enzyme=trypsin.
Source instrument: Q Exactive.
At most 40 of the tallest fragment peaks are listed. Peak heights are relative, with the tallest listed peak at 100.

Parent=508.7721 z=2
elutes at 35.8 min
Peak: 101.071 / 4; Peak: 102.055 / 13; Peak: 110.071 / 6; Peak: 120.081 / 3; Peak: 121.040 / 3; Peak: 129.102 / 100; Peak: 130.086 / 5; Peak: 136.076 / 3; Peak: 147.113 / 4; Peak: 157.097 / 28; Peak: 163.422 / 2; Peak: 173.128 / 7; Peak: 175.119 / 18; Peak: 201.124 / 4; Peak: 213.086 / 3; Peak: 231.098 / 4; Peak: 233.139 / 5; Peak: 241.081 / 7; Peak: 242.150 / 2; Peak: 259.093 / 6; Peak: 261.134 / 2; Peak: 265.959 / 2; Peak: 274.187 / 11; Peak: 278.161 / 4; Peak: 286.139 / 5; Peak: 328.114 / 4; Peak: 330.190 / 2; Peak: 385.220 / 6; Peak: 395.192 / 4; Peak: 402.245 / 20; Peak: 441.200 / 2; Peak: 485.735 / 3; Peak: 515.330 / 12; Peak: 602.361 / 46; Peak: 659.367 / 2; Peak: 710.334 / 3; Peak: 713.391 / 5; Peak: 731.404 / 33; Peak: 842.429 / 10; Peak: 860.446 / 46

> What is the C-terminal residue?
R = arginine.

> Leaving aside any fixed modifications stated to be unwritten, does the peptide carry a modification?
No, none.

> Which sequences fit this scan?
- GVEESLQVR: confident, 99%

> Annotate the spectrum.
101.071 = Q immonium; 102.055 = E immonium; 129.102 = a2; 157.097 = b2; 173.128 = int SL-CO; 175.119 = y1; 201.124 = int SL; 231.098 = int EE-CO; 241.081 = int EE-H2O; 242.150 = int LQ; 259.093 = int EE; 274.187 = y2; 286.139 = b3; 385.220 = y3-NH3; 402.245 = y3; 515.330 = y4; 602.361 = y5; 713.391 = y6-H2O; 731.404 = y6; 842.429 = b8; 860.446 = y7